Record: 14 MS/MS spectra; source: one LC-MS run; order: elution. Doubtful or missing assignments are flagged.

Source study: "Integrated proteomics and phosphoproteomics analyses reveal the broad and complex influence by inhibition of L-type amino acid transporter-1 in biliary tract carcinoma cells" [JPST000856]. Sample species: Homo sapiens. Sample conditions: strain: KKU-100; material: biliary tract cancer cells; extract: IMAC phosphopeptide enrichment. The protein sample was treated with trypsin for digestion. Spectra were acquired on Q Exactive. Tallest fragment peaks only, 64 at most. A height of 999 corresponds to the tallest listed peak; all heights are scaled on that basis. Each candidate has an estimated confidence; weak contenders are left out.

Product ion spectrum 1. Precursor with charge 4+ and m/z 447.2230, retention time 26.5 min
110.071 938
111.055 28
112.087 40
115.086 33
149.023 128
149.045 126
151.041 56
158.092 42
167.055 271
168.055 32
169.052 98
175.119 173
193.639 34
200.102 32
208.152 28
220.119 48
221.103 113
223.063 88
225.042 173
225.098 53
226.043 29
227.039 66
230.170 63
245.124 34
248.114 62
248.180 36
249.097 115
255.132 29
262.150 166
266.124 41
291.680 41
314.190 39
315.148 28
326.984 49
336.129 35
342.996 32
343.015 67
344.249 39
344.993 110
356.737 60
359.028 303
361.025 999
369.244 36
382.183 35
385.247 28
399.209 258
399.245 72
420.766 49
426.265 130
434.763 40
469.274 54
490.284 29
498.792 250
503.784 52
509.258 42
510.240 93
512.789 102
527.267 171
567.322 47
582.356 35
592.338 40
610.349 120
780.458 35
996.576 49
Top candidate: [TMT6plex]-RGPSLGAS[Phospho]SHQHSR, 85%; else [TMT6plex]-RGPSLGASS[Phospho]HQHSR, 10%
Precursor mass error: -0.3 ppm | Matched intensity: 40% | Bonds covered: 8 of 13 | Species: Homo sapiens
Marked peaks (first sequence): y1 (175.119), y2 (262.150), y3 (399.209), y4 (527.267), b1^2 (193.639), b4^2 (314.190), b6^2 (399.245), b7^2 (434.763), y1-NH3 (158.092), y2-NH3 (245.124), y3-NH3 (382.183), y4-H2O (509.258), y4-NH3 (510.240), y4-H2O^2 (255.132), b2-NH3 (426.265), b4-NH3 (610.349), b6-NH3 (780.458), b8-H3PO4^2 (469.274), b9-H3PO4^2 (512.789), imm. H (110.071), imm. R-NH3 (112.087), cleaved tag (230.170)

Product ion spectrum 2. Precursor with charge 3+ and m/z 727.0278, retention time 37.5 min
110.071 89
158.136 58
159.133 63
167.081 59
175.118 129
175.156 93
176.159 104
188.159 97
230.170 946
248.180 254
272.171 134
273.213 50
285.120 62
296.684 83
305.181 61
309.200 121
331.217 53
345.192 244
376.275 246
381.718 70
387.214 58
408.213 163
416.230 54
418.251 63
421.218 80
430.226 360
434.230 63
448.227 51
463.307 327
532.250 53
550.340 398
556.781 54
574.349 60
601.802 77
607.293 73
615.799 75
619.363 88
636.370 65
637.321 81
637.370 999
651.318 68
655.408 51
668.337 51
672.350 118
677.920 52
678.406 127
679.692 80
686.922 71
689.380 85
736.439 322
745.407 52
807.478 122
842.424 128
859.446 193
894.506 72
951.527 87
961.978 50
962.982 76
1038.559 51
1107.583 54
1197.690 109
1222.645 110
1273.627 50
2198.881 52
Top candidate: [TMT6plex]-TSRDTS[Phospho]PSSGSAVSSSK[TMT6plex], 90%; else [TMT6plex]-TSRDT[Phospho]SPSSGSAVSSSK[TMT6plex], 5%
Precursor mass error: +2.0 ppm | Matched intensity: 59% | Bonds covered: 14 of 16 | Species: Homo sapiens
Marked peaks (first sequence): y1 (376.275), y2 (463.307), y3 (550.340), y4 (637.370), y5 (736.439), y6 (807.478), y7 (894.506), y8 (951.527), y9 (1038.559), y11 (1222.645), b1 (331.217), b2 (418.251), b3 (574.349), b4 (689.380), b4^2 (345.192), y4-H2O (619.363), y10-H2O (1107.583), b4-NH3 (672.350), b6-H3PO4 (859.446), b6-H3PO4^2 (430.226), cleaved tag (230.170)

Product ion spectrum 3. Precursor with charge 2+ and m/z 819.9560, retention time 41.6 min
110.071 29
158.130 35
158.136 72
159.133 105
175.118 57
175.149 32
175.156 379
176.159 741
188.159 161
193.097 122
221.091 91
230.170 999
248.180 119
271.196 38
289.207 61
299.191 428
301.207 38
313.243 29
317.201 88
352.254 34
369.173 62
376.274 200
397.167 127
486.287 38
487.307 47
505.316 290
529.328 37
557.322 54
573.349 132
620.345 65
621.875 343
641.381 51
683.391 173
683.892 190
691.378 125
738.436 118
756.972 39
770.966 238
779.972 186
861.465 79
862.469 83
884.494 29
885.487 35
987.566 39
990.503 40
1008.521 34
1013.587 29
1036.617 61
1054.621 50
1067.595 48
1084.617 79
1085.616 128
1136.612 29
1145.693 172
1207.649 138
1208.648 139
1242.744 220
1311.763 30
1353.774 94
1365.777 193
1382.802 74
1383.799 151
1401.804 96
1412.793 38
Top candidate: [TMT6plex]-S[Phospho]PPK[TMT6plex]ADEK[TMT6plex], 99%
Precursor mass error: -1.4 ppm | Matched intensity: 39% | Bonds covered: 6 of 7 | Species: Homo sapiens
Marked peaks: y1 (376.274), y2 (505.316), y3 (620.345), y4 (691.378), y6 (1145.693), y6^2 (573.349), y7 (1242.744), y7^2 (621.875), b1 (397.167), y2-H2O (487.307), b6-H3PO4 (1036.617), a1 (369.173), precursor-H3PO4^2 (770.966), int PK[TMT6plex]AD (641.381), int PPK[TMT6plex]AD (738.436), cleaved tag (230.170)

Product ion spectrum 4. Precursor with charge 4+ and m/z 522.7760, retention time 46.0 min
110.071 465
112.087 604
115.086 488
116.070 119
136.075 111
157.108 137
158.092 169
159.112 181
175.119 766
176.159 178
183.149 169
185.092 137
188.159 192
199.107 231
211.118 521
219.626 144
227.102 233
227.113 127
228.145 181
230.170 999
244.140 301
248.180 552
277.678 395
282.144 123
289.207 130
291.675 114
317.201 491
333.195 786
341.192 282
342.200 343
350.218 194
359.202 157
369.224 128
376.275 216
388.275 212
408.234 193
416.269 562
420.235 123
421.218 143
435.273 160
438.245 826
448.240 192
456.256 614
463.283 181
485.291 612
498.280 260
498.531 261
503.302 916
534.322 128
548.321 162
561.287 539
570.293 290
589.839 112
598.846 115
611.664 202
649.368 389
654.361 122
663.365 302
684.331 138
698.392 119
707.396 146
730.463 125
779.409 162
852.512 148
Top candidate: [TMT6plex]-SVSPLRPETEARPPS[Phospho]R, 80%; else [TMT6plex]-SVSPLRPET[Phospho]EARPPSR, 20%
Species: Homo sapiens
Marked peaks (first sequence): y1 (175.119), b1 (317.201), b2 (416.269), b3 (503.302), b6^2 (435.273), b8^2 (548.321), b9^2 (598.846), b10^2 (663.365), y1-H2O (157.108), y1-NH3 (158.092), y2-H3PO4 (244.140), y3-H3PO4 (341.192), y4-H3PO4 (438.245), y4-H3PO4^2 (219.626), y6-H3PO4^2 (333.195), y8-H3PO4^2 (448.240), y10-H3PO4^2 (561.287), b3-H2O (485.291), b6-NH3 (852.512), b9-H2O^2 (589.839), b10-H2O^2 (654.361), a1 (289.207), a2 (388.275), precursor-H3PO4^4 (498.280), int SP (185.092), int PE-CO (199.107), int PE (227.102), int AR (228.145), int PETEAR (684.331), imm. R-NH3 (112.087), cleaved tag (230.170), precursor-H3PO4^4 13C (498.531)

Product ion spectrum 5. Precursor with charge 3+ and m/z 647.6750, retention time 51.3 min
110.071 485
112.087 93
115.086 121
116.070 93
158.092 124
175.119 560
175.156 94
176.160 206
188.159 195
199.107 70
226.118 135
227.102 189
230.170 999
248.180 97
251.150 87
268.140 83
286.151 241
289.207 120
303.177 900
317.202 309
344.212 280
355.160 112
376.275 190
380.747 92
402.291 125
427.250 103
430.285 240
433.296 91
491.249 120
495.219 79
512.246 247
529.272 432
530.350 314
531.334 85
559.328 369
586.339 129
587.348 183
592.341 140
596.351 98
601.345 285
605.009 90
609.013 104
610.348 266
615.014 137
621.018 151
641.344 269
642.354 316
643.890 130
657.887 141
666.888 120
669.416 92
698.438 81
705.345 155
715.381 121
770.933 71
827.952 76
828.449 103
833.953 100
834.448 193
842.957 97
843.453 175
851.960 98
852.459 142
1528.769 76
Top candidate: [TMT6plex]-SLESS[Phospho]K[TMT6plex]EIPEQR, 70%; else [TMT6plex]-SLES[Phospho]SK[TMT6plex]EIPEQR, 30%
Species: Homo sapiens
Marked peaks (first sequence): y1 (175.119), y2 (303.177), y4 (529.272), y5 (642.354), b1 (317.202), b2 (430.285), b3 (559.328), y1-NH3 (158.092), y2-NH3 (286.151), y4-NH3 (512.246), b5-H3PO4 (715.381), b7-H3PO4^2 (601.345), b8-H3PO4^2 (657.887), b10-H3PO4^2 (770.933), a1 (289.207), a2 (402.291), a3 (531.334), precursor-H3PO4^3 (615.014), int PEQ (355.160), imm. R-NH3 (112.087), cleaved tag (230.170)

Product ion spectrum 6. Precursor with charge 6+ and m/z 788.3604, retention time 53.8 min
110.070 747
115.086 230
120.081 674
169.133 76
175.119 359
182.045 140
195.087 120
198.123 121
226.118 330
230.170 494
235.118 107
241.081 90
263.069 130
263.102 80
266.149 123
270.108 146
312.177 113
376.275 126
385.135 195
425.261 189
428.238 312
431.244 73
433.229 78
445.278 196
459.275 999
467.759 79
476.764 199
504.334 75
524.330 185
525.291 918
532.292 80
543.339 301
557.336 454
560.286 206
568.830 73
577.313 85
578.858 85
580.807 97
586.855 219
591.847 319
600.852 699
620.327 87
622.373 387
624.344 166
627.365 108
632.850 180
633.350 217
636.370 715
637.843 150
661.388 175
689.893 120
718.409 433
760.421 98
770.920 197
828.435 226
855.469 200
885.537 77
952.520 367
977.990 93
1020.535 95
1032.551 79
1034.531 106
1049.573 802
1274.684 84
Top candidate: [TMT6plex]-GSGEK[TMT6plex]PVSAPGDDTES[Phospho]LHS[Phospho]QGEEEFDM[Oxidation]PQPPHGHVLHR, 55%; else [TMT6plex]-GSGEK[TMT6plex]PVSAPGDDT[Phospho]ESLHS[Phospho]QGEEEFDM[Oxidation]PQPPHGHVLHR, 35%; else [TMT6plex]-GSGEK[TMT6plex]PVSAPGDDT[Phospho]ES[Phospho]LHSQGEEEFDM[Oxidation]PQPPHGHVLHR, 5%
Species: Homo sapiens
Marked peaks (first sequence): y1 (175.119), y2 (312.177), y3 (425.261), y4 (524.330), y5 (661.388), y6 (718.409), y7 (855.469), y7^2 (428.238), y8 (952.520), y8^2 (476.764), y9 (1049.573), y9^2 (525.291), y11 (1274.684), y11^2 (637.843), b3 (431.244), b4 (560.286), b5^2 (459.275), b7^2 (557.336), b8^2 (600.852), b9^2 (636.370), b12^2 (770.920), b13^2 (828.435), y9-NH3 (1032.551), y10-NH3^2 (580.807), b8-H2O^2 (591.847), b9-H2O^2 (627.365), b16-H3PO4^2 (977.990), b17-H3PO4^2 (1034.531), a4 (532.292), int HG (195.087), int PQ-CO (198.123), int PQ (226.118), int PH (235.118), int DM[Oxidation] (263.069), int FD (263.102), int PGD (270.108), int PGDD (385.135), imm. H (110.070), imm. F (120.081), cleaved tag (230.170)

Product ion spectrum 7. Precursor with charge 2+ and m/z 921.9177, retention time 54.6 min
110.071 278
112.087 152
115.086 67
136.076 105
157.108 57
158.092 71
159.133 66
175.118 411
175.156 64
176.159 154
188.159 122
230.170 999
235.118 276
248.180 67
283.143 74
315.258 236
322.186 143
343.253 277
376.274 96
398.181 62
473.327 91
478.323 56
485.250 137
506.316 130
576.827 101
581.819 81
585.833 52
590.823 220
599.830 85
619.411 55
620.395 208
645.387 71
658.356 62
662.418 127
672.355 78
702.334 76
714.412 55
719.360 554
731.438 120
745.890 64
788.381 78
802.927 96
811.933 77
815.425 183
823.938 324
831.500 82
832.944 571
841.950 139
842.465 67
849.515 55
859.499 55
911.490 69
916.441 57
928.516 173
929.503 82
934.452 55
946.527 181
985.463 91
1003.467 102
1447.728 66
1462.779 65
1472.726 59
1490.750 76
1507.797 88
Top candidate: [TMT6plex]-IYRS[Phospho]QS[Phospho]PHYFR, 99%
Precursor mass error: -0.5 ppm | Matched intensity: 47% | Bonds covered: 7 of 10 | Species: Homo sapiens
Marked peaks: y1 (175.118), y2 (322.186), y3 (485.250), y5 (719.360), b1 (343.253), b2 (506.316), b3 (662.418), y1-H2O (157.108), y1-NH3 (158.092), y5-NH3 (702.334), y6-H3PO4 (788.381), y7-H3PO4 (916.441), b3-NH3 (645.387), b4-H3PO4 (731.438), b5-H3PO4 (859.499), a1 (315.258), a2 (478.323), int PHY (398.181), imm. H (110.071), imm. R-NH3 (112.087), imm. Y (136.076), cleaved tag (230.170)

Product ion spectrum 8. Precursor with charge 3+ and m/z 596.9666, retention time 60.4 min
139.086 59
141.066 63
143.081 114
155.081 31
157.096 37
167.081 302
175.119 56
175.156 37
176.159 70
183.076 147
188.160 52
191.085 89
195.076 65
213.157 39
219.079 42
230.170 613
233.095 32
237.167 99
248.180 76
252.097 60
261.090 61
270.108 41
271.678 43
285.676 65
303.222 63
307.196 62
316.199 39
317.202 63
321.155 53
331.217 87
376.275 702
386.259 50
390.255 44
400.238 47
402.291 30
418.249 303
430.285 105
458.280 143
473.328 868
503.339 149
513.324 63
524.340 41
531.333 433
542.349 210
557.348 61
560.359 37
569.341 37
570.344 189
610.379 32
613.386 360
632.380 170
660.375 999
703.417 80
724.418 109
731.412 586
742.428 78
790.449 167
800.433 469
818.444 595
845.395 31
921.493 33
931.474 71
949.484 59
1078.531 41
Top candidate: [TMT6plex]-TSLEASMEAS[Phospho]PK[TMT6plex], 99%
Precursor mass error: -0.1 ppm | Matched intensity: 77% | Bonds covered: 10 of 11 | Species: Homo sapiens
Marked peaks: y1 (376.275), y2 (473.328), y2^2 (237.167), b1 (331.217), b2 (418.249), b3 (531.333), b4 (660.375), b5 (731.412), b6 (818.444), b7 (949.484), b8 (1078.531), y3-H3PO4 (542.349), y3-H3PO4^2 (271.678), y4-H3PO4 (613.386), y4-H3PO4^2 (307.196), y5-H3PO4 (742.428), b2-H2O (400.238), b3-H2O (513.324), b6-H2O (800.433), b7-H2O (931.474), a1 (303.222), a2 (390.255), a3 (503.339), a4 (632.380), a5 (703.417), a6 (790.449), a7 (921.493), int SM-CO (191.085), int SM (219.079), int ME-CO (233.095), int ME (261.090), cleaved tag (230.170)

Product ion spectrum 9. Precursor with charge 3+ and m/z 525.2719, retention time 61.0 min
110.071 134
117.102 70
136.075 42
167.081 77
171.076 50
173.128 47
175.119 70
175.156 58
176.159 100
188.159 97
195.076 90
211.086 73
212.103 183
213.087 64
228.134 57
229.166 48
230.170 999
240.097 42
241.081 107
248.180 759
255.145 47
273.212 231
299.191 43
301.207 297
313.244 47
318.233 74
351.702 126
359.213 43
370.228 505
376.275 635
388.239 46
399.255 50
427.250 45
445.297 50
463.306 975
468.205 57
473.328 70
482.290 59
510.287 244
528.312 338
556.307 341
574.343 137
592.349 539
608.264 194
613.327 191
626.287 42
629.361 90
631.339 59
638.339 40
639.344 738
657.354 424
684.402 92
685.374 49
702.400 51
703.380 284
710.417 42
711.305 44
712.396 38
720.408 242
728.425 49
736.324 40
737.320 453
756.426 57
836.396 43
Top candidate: [TMT6plex]-AS[Phospho]WTVQESK[TMT6plex], 98%
Precursor mass error: -1.0 ppm | Matched intensity: 57% | Bonds covered: 6 of 8 | Species: Homo sapiens
Marked peaks: y1 (376.275), y2 (463.306), y3 (592.349), y4 (720.408), b1 (301.207), b2 (468.205), y2-H2O (445.297), y3-H2O (574.343), y4-H2O (702.400), y4-NH3 (703.380), y4-H2O^2 (351.702), b2-H3PO4 (370.228), b3-H3PO4 (556.307), b4-H3PO4 (657.354), b4-H2O (737.320), b5-H3PO4 (756.426), b5-H2O (836.396), a1 (273.212), a3 (626.287), int VQ (228.134), cleaved tag (230.170)

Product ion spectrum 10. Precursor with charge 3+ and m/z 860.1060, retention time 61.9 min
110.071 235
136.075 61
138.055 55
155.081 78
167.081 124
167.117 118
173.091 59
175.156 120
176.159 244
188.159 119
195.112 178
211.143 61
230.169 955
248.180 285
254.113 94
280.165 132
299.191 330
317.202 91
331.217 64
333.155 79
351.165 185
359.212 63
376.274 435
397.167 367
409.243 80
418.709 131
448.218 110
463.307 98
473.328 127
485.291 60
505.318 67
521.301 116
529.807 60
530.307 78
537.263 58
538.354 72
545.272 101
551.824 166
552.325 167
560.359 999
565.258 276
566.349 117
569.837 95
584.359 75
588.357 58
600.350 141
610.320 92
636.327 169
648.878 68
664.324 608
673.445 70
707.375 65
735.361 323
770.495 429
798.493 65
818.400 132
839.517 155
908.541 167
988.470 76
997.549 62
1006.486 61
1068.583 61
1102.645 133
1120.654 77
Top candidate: [TMT6plex]-S[Phospho]PAVATSTAAPPPPSS[Phospho]PLPSK[TMT6plex], 95%
Precursor mass error: +2.5 ppm | Matched intensity: 56% | Bonds covered: 9 of 20 | Species: Homo sapiens
Marked peaks: y1 (376.274), y2 (463.307), y3 (560.359), y4 (673.445), y5 (770.495), b1 (397.167), b3 (565.258), b4 (664.324), b5 (735.361), y6-H3PO4 (839.517), y9-H3PO4 (1120.654), b4-H3PO4 (566.349), b6-H2O (818.400), b8-H2O (1006.486), b9-H3PO4 (997.549), b10-H3PO4 (1068.583), a3 (537.263), a4 (636.327), int AT-H2O (155.081), int PP-CO (167.117), int AT (173.091), int PP (195.112), int PL (211.143), cleaved tag (230.169)

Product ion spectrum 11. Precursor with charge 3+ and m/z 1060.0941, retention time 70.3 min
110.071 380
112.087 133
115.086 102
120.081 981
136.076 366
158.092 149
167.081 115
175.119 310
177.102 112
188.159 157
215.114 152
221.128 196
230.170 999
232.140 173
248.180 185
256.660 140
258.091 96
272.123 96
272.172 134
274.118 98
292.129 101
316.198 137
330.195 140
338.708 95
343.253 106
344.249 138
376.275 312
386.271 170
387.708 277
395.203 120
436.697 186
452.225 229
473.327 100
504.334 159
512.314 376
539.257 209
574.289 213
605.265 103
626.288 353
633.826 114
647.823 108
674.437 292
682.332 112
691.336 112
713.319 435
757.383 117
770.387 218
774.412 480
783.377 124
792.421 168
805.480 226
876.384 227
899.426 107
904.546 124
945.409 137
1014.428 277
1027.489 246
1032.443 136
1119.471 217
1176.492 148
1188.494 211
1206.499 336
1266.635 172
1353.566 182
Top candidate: [TMT6plex]-RGS[Phospho]FDATGSGFSM[Oxidation]TFSSSS[Phospho]YSSSGYGR, 90%; else [TMT6plex]-RGS[Phospho]FDATGSGFSM[Oxidation]TFSSS[Phospho]SYSSSGYGR, 5%
Precursor mass error: -0.7 ppm | Matched intensity: 61% | Bonds covered: 10 of 26 | Species: Homo sapiens
Marked peaks (first sequence): y1 (175.119), y2 (232.140), y3 (395.203), y4 (452.225), y5 (539.257), y6 (626.288), y7 (713.319), y8 (876.384), b1 (386.271), b5^2 (436.697), y1-NH3 (158.092), y2-NH3 (215.114), y9-H3PO4 (945.409), y10-H3PO4 (1032.443), y11-H3PO4 (1119.471), y12-H3PO4 (1206.499), y13-H3PO4 (1353.566), b3-H3PO4 (512.314), b3-H3PO4^2 (256.660), b4-H3PO4^2 (330.195), b5-H3PO4 (774.412), b5-H3PO4^2 (387.708), b10-H3PO4^2 (574.289), b11-H3PO4^2 (647.823), b12-H3PO4^2 (691.336), int SGF-H2O (274.118), int SGF (292.129), imm. R-NH3 (112.087), imm. F (120.081), imm. Y (136.076), cleaved tag (230.170)

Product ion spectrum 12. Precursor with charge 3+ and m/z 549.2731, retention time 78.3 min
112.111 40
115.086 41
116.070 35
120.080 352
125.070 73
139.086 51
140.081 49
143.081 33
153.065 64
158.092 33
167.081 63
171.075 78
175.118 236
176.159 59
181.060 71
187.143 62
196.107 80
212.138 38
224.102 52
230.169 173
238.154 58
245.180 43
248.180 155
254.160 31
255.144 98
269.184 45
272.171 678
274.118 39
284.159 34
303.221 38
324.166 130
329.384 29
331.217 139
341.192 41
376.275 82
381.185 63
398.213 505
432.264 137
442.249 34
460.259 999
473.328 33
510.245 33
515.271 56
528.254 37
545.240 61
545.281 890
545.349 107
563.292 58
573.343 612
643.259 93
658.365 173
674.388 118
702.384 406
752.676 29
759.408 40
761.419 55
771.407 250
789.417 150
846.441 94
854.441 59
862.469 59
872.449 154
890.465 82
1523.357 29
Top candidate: [TMT6plex]-TELESTIFGS[Phospho]PR, 99%
Precursor mass error: +0.7 ppm | Matched intensity: 78% | Bonds covered: 9 of 11 | Species: Homo sapiens
Marked peaks: y1 (175.118), y2 (272.171), y5 (643.259), b1 (331.217), b2 (460.259), b3 (573.343), b4 (702.384), b5 (789.417), b6 (890.465), y1-NH3 (158.092), y2-H2O (254.160), y2-NH3 (255.144), y3-H3PO4 (341.192), y4-H3PO4 (398.213), y5-H3PO4 (545.281), y6-H3PO4 (658.365), y7-H3PO4 (759.408), y8-H3PO4 (846.441), b2-H2O (442.249), b5-H2O (771.407), b6-H2O (872.449), a1 (303.221), a2 (432.264), a3 (545.349), a4 (674.388), a5 (761.419), a6 (862.469), imm. F (120.080), cleaved tag (230.169)

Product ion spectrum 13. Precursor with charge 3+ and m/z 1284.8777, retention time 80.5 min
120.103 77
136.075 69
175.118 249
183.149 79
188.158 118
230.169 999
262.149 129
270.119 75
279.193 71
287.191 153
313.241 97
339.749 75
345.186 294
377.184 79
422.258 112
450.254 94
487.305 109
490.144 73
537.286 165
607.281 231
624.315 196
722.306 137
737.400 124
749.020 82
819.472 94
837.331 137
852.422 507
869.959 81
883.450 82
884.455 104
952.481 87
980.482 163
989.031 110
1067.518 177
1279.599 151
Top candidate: [TMT6plex]-GYSSLDQSPDEK[TMT6plex]PLVALDT[Phospho]DS[Phospho]DDDFDM[Oxidation]SR, 35%; else [TMT6plex]-GYSSLDQSPDEK[TMT6plex]PLVALDTDS[Phospho]DDDFDM[Oxidation]S[Phospho]R, 30%; else [TMT6plex]-GYSSLDQSPDEK[TMT6plex]PLVALDT[Phospho]DSDDDFDM[Oxidation]S[Phospho]R, 25%
Species: Homo sapiens
Marked peaks (first sequence): y1 (175.118), y2 (262.149), b1 (287.191), b2 (450.254), b3 (537.286), b4 (624.315), b5 (737.400), b6 (852.422), b7 (980.482), b8 (1067.518), b10 (1279.599), b12^2 (883.450), y3-CH4SO (345.186), y5-CH4SO (607.281), y6-CH4SO (722.306), y7-CH4SO (837.331), a2 (422.258), int EK[TMT6plex] (487.305), imm. Y (136.075), cleaved tag (230.169)

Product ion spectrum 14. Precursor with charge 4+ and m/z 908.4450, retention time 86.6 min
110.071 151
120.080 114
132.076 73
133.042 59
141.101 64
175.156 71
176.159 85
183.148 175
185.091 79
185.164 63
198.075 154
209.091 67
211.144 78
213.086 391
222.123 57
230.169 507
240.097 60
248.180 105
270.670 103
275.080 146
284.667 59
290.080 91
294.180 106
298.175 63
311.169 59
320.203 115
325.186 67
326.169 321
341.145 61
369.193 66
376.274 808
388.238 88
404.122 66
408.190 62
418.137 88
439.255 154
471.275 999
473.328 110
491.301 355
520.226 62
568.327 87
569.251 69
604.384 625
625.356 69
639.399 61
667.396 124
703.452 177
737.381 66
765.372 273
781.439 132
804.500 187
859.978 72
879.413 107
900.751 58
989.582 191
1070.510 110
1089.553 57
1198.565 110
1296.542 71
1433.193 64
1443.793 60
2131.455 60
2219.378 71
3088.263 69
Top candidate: [TMT6plex]-SAT[Phospho]PVNC[Carbamidomethyl]EQPDILVSST[Phospho]PINEGQTVLDK[TMT6plex], 50%; else [TMT6plex]-SAT[Phospho]PVNC[Carbamidomethyl]EQPDILVS[Phospho]STPINEGQTVLDK[TMT6plex], 20%; else [TMT6plex]-SAT[Phospho]PVNC[Carbamidomethyl]EQPDILVSS[Phospho]TPINEGQTVLDK[TMT6plex], 20%
Species: Homo sapiens
Marked peaks (first sequence): y1 (376.274), y2 (491.301), y3 (604.384), y4 (703.452), y5 (804.500), y7 (989.582), b2 (388.238), b3 (569.251), b5 (765.372), b6 (879.413), b9 (1296.542), y3-NH3^2 (294.180), b3-H3PO4 (471.275), b4-H3PO4 (568.327), b5-H3PO4 (667.396), b6-H3PO4 (781.439), b8-H3PO4 (1070.510), b9-H3PO4 (1198.565), a5 (737.381), int PI-CO (183.148), int PD-CO (185.091), int PI (211.144), int PD (213.086), int NC[Carbamidomethyl] (275.080), int C[Carbamidomethyl]E (290.080), int PVN (311.169), int PIN (325.186), int PDI (326.169), int QPD (341.145), int NC[Carbamidomethyl]E (404.122), int C[Carbamidomethyl]EQ (418.137), int PDIL (439.255), int PDILVS (625.356), imm. C(cam) (133.042), cleaved tag (230.169)